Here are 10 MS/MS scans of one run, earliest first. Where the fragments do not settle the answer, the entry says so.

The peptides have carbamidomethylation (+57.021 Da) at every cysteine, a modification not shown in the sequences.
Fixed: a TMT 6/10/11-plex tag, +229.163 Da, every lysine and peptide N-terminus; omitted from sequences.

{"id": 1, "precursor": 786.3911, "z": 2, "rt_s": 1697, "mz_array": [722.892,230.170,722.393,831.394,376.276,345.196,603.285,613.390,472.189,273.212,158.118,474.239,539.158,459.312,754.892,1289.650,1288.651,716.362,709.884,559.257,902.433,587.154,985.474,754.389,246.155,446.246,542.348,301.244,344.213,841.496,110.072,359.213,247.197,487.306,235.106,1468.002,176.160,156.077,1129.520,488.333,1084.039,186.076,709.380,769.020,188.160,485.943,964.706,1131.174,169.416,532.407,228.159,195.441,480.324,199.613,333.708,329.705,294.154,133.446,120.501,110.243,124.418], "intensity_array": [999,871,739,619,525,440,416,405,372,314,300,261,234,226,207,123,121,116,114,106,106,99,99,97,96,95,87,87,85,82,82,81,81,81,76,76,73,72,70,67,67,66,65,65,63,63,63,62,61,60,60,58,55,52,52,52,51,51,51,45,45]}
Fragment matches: none made
Suggested sequence: no peptide assigned
Precursor neutral mass: 1570.768 Da

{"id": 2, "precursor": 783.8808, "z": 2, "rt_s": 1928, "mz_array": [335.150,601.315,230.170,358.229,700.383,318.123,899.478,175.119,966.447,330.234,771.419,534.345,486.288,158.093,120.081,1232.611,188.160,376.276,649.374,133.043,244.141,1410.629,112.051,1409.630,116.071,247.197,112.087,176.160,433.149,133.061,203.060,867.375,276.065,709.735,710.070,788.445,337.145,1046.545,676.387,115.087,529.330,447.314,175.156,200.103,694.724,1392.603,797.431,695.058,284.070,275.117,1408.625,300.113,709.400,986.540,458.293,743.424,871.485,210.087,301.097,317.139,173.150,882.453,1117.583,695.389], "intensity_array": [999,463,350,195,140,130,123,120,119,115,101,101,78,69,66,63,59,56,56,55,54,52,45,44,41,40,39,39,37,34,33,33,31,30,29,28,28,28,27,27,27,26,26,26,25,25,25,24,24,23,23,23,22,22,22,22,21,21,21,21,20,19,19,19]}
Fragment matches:
- 175.119: y1 +R
- 335.150: y2 +C
- 867.375: y7
- 966.447: y8 +V
- 358.229: b1 +Q
- 486.288: b2 +Q
- 601.315: b3 +D
- 700.383: b4 +V
- 771.419: b5 +A
- 899.478: b6 +Q
- 1046.545: b7 +F
- 1117.583: b8 +A
- 1232.611: b9 +D
- 158.093: y1-NH3
- 317.139: y2-H2O
- 318.123: y2-NH3
- 433.149: y3-NH3
- 882.453: b6-NH3
- 330.234: a1
- 458.293: a2
- 743.424: a5
- 871.485: a6
- 200.103: AQ internal
- 276.065: DC internal
- 112.087: imm R-NH3
- 120.081: imm F
- 133.043: imm C(cam)
- 230.170: tag ion
Suggested sequence: QQDVAQFADCR, probability 0.99
Share of listed intensity explained: 74%
Bonds covered: 10 of 10
Organism: Mus musculus
Precursor neutral mass: 1565.747 Da
Order not fixed by the main ion series: none

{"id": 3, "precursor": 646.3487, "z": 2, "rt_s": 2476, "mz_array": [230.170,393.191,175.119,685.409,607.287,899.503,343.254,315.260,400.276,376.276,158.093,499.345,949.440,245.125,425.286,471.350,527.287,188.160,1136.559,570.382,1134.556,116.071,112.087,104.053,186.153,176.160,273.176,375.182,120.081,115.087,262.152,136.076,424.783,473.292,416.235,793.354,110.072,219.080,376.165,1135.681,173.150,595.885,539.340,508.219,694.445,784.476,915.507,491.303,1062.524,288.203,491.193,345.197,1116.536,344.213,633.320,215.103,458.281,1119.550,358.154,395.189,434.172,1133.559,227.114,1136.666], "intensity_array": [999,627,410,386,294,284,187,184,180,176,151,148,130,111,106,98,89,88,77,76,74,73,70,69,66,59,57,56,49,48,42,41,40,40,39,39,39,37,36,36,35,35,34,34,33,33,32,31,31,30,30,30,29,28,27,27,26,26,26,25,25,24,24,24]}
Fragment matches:
- 175.119: y1 +R
- 262.152: y2 +S
- 393.191: y3 +M
- 508.219: y4 +D
- 607.287: y5 +V
- 793.354: y7 +AD
- 949.440: y9 +GV
- 343.254: b1 +I
- 400.276: b2 +G
- 499.345: b3 +V
- 570.382: b4 +A
- 685.409: b5 +D
- 784.476: b6 +V
- 899.503: b7 +D
- 158.093: y1-NH3
- 245.125: y2-NH3
- 375.182: y3-H2O
- 376.165: y3-NH3
- 491.193: y4-NH3
- 315.260: a1
- 471.350: a3
- 215.103: DV internal
- 219.080: MS internal
- 104.053: imm M
- 112.087: imm R-NH3
- 230.170: tag ion
Suggested sequence: IGVADVDMSR, probability 0.99
Share of listed intensity explained: 73%
Bonds covered: 9 of 9
Organism: Mus musculus
Precursor neutral mass: 1290.683 Da
Order not fixed by the main ion series: none

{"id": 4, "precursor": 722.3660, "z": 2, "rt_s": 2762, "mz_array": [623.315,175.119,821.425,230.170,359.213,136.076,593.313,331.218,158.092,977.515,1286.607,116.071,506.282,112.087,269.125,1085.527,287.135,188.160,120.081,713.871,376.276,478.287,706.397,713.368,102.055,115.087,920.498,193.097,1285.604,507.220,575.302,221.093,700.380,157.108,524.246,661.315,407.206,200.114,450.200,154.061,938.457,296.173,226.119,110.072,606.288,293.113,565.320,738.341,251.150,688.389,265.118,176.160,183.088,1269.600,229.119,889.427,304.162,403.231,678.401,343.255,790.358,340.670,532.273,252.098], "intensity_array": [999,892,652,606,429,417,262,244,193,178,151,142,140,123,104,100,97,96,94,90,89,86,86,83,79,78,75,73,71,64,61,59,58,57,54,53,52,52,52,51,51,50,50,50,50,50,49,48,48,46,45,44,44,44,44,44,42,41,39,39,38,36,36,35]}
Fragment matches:
- 175.119: y1 +R
- 304.162: y2 +E
- 524.246: y4 +GY
- 623.315: y5 +V
- 738.341: y6 +D
- 938.457: y8 +SI
- 1085.527: y9 +F
- 359.213: b1 +E
- 506.282: b2 +F
- 593.313: b3 +S
- 706.397: b4 +I
- 821.425: b5 +D
- 920.498: b6 +V
- 977.515: b7 +G
- 157.108: y1-H2O
- 158.092: y1-NH3
- 287.135: y2-NH3
- 450.200: y3-NH3
- 507.220: y4-NH3
- 606.288: y5-NH3
- 575.302: b3-H2O
- 688.389: b4-H2O
- 331.218: a1
- 478.287: a2
- 565.320: a3
- 678.401: a4
- 713.368: p-H2O++
- 193.097: GY-CO internal
- 221.093: GY internal
- 229.119: ID internal
- 265.118: YE-CO internal
- 293.113: YE internal
- 102.055: imm E
- 112.087: imm R-NH3
- 120.081: imm F
- 136.076: imm Y
- 230.170: tag ion
- 713.871: p-H2O++ isotope
Suggested sequence: EFSIDVGYER, probability 0.90
Share of listed intensity explained: 81%
Bonds covered: 9 of 9
Organism: Mus musculus
Precursor neutral mass: 1442.717 Da
Order not fixed by the main ion series: none

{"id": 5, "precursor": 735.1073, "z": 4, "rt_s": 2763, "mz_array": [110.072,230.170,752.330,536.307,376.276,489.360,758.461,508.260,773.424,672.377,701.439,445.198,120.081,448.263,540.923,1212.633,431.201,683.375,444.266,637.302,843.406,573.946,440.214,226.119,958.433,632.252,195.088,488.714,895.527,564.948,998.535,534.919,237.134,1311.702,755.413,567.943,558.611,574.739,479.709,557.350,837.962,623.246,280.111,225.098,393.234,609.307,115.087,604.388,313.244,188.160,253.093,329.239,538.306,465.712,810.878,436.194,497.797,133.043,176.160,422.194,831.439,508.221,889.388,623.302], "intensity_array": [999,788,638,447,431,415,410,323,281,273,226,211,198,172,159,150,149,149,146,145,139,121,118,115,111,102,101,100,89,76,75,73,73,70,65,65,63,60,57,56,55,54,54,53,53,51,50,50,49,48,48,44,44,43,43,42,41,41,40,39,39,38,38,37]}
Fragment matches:
- 376.276: y1 +K
- 536.307: y2 +C
- 683.375: y3 +F
- 843.406: y4 +C
- 958.433: y5 +D
- 837.962: y9++
- 393.234: b1 +Y
- 508.260: b2 +D
- 637.302: b3 +E
- 752.330: b4 +D
- 889.388: b5 +H
- 445.198: b5++
- 488.714: b6++ +S
- 574.739: b8++ +GD
- 632.252: b9++ +D
- 810.878: b10++ +K
- 540.923: b10+++
- 573.946: b11+++ +V
- 436.194: b5-H2O++
- 479.709: b6-H2O++
- 508.221: b7-H2O++
- 623.246: b9-H2O++
- 609.307: a3
- 225.098: HS internal
- 253.093: DH internal
- 110.072: imm H
- 120.081: imm F
- 133.043: imm C(cam)
- 230.170: tag ion
Suggested sequence: YDEDHSGDDKVFLDCFCK, probability 0.99
Share of listed intensity explained: 60%
Bonds covered: 15 of 17
Organism: Mus musculus
Precursor neutral mass: 2936.400 Da
Order not fixed by the main ion series: G7-D8, F12-L13
Probably co-isolated: VDIDTPQVDVHGPDLK (3+, m/z 736.08): b2 444.266, y2 489.360, b3 557.350, y3 604.388, b4 672.377, y4 701.439, y5 758.461, b5 773.424, b7 998.535, b9 1212.633, b10 1311.702

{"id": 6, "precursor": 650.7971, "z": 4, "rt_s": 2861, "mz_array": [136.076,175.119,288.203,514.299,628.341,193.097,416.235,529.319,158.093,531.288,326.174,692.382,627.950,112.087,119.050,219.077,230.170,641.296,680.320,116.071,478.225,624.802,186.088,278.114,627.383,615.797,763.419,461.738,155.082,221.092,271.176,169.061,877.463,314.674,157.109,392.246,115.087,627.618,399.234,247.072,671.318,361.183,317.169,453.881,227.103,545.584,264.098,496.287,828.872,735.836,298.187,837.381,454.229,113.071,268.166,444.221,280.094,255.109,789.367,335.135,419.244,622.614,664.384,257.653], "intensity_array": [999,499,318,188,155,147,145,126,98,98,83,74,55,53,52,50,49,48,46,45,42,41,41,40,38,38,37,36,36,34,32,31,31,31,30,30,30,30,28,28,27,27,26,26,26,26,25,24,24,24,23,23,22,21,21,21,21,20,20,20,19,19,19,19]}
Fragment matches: none made
Suggested sequence: none found
Precursor neutral mass: 2599.159 Da

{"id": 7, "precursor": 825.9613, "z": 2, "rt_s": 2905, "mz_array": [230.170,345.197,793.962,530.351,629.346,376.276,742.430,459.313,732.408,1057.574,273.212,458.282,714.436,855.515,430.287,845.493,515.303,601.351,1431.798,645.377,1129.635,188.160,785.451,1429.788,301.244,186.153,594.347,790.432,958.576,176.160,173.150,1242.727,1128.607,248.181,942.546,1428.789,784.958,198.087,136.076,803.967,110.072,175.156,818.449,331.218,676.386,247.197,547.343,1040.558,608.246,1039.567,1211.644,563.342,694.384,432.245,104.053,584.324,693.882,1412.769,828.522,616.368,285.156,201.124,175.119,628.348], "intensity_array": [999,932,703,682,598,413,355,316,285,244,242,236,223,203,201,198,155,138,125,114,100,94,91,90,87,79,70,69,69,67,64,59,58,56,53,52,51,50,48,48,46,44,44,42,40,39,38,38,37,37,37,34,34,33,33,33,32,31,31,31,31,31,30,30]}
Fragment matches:
- 376.276: y1 +K
- 594.347: y3 +AM[Oxidation]
- 345.197: b1 +D
- 458.282: b2 +I
- 515.303: b3 +G
- 629.346: b4 +N
- 742.430: b5 +I
- 855.515: b6 +I
- 942.546: b7 +S
- 1057.574: b8 +D
- 1128.607: b9 +A
- 459.313: y2-CH4SO
- 530.351: y3-CH4SO
- 645.377: y4-CH4SO
- 732.408: y5-CH4SO
- 845.493: y6-CH4SO
- 958.576: y7-CH4SO
- 1129.635: y9-CH4SO
- 1242.727: y10-CH4SO
- 1039.567: b8-H2O
- 1211.644: b10-CH4SO
- 430.287: a2
- 601.351: a4
- 714.436: a5
- 793.962: p-CH4SO++
- 285.156: IGN internal
- 104.053: imm M
- 230.170: tag ion
Suggested sequence: DIGNIISDAM[Oxidation]K, probability 0.99
Share of listed intensity explained: 79%
Bonds covered: 10 of 10
Organism: Mus musculus
Precursor neutral mass: 1649.908 Da
Order not fixed by the main ion series: none

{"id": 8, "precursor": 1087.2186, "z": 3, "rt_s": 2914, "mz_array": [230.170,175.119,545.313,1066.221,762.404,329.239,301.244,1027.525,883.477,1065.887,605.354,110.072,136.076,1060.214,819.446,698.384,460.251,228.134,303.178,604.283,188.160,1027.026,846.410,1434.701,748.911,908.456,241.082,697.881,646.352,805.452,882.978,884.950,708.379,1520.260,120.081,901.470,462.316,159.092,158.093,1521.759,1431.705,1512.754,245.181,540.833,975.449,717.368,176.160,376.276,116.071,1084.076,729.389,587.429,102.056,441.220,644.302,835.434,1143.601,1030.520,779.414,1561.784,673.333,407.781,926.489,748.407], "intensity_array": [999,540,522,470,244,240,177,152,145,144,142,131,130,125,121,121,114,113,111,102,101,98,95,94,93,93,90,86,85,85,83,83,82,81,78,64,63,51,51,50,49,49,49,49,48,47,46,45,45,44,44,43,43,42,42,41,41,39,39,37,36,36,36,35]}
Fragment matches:
- 175.119: y1 +R
- 460.251: y4 +IGD
- 646.352: y6 +SV
- 329.239: b1 +V
- 545.313: b3 +TD
- 708.379: b4 +Y
- 779.414: b5 +A
- 908.456: b6 +E
- 697.881: b8++ +EK
- 762.404: b9++ +E
- 882.978: b11++ +IQ
- 926.489: b12++ +S
- 1027.026: b14++ +SN
- 158.093: y1-NH3
- 729.389: y7-CH4SO
- 846.410: y8-H2O
- 901.470: y9-CH4SO
- 1030.520: y10-CH4SO
- 1143.601: y11-CH4SO
- 1431.705: y14-CH4SO
- 301.244: a1
- 1065.887: p-CH4SO+++
- 102.056: imm E
- 136.076: imm Y
- 230.170: tag ion
- 698.384: b8++ isotope
- 883.477: b11++ isotope
- 1027.525: b14++ isotope
- 1066.221: p-CH4SO+++ isotope
Suggested sequence: VTDYAEEKEIQSSNLETAM[Oxidation]SVIGDR, probability 0.99
Share of listed intensity explained: 67%
Bonds covered: 13 of 24
Organism: Mus musculus
Precursor neutral mass: 3258.634 Da
Order not fixed by the main ion series: T2-D3, E7-K8, I10-Q11, S13-N14, L15-M19, S20-V21, I22-D24

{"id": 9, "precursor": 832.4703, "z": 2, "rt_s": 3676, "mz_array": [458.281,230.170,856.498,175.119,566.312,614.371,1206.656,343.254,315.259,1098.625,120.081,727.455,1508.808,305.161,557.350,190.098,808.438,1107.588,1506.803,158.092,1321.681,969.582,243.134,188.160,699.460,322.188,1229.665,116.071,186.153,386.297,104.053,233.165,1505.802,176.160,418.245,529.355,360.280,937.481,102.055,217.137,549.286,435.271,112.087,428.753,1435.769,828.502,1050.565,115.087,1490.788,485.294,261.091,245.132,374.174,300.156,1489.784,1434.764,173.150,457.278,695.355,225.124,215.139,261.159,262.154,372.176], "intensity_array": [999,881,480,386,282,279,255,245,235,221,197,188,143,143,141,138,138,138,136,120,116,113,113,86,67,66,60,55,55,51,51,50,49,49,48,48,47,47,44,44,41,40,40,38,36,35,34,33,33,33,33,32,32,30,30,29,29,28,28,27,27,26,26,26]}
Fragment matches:
- 175.119: y1 +R
- 322.188: y2 +F
- 435.271: y3 +L
- 566.312: y4 +M
- 695.355: y5 +E
- 808.438: y6 +L
- 937.481: y7 +E
- 1050.565: y8 +L
- 1107.588: y9 +G
- 1206.656: y10 +V
- 1321.681: y11 +D
- 343.254: b1 +L
- 458.281: b2 +D
- 557.350: b3 +V
- 614.371: b4 +G
- 727.455: b5 +L
- 856.498: b6 +E
- 969.582: b7 +L
- 1098.625: b8 +E
- 1229.665: b9 +M
- 158.092: y1-NH3
- 305.161: y2-NH3
- 418.245: y3-NH3
- 549.286: y4-NH3
- 315.259: a1
- 529.355: a3
- 699.460: a5
- 828.502: a6
- 215.139: LE-CO internal
- 217.137: ML-CO internal
- 225.124: LE-H2O internal
- 233.165: LF-CO internal
- 243.134: LE internal
- 245.132: ML internal
- 261.091: EM internal
- 261.159: LF internal
- 300.156: GLE internal
- 372.176: ELE internal
- 374.174: LEM internal
- 102.055: imm E
- 104.053: imm M
- 112.087: imm R-NH3
- 120.081: imm F
- 230.170: tag ion
Suggested sequence: LDVGLELEMLFR, probability 0.99
Share of listed intensity explained: 86%
Bonds covered: 11 of 11
Organism: Mus musculus
Precursor neutral mass: 1662.926 Da
Order not fixed by the main ion series: none

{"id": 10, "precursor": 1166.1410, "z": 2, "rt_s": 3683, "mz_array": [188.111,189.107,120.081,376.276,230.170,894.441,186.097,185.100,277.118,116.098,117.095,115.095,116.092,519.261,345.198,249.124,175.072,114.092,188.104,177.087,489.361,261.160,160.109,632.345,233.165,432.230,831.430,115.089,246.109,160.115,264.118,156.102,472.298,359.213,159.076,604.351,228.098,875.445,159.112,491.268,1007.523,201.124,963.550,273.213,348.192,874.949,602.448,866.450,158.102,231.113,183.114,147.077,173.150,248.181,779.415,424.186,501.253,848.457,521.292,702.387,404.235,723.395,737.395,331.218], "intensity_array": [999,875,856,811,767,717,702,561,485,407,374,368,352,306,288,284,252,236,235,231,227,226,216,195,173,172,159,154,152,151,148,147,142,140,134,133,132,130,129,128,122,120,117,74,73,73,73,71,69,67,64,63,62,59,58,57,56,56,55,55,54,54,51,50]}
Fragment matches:
- 376.276: y1 +K
- 489.361: y2 +L
- 602.448: y3 +L
- 963.550: y6 +SCN
- 345.198: b1 +D
- 432.230: b2 +S
- 519.261: b3 +S
- 632.345: b4 +L
- 779.415: b5 +F
- 894.441: b6 +D
- 1007.523: b7 +I
- 501.253: b3-H2O
- 404.235: a2
- 491.268: a3
- 604.351: a4
- 866.450: a6
- 348.192: SLF internal
- 120.081: imm F
- 230.170: tag ion
Suggested sequence: DSSLFDIFTLSCNLLK, probability 0.99
Share of listed intensity explained: 35%
Bonds covered: 11 of 15
Organism: Mus musculus
Precursor neutral mass: 2330.267 Da
Order not fixed by the main ion series: F8-L10, S11-N13

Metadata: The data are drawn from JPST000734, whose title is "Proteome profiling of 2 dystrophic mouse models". The sample under study is from Mus musculus. Recorded for this sample: strain: C57BL/6 background; material: tibialis anterior muscle; health: mixed: healthy and Duchenne muscular dystrophy models; time: 80 weeks of age; multiplexed genotypes: wild type, mdx, mdx52 (3 mice each); fraction: IEF fraction 22. Enzyme: trypsin. Mass spectrometer Q Exactive, fragmentation HCD.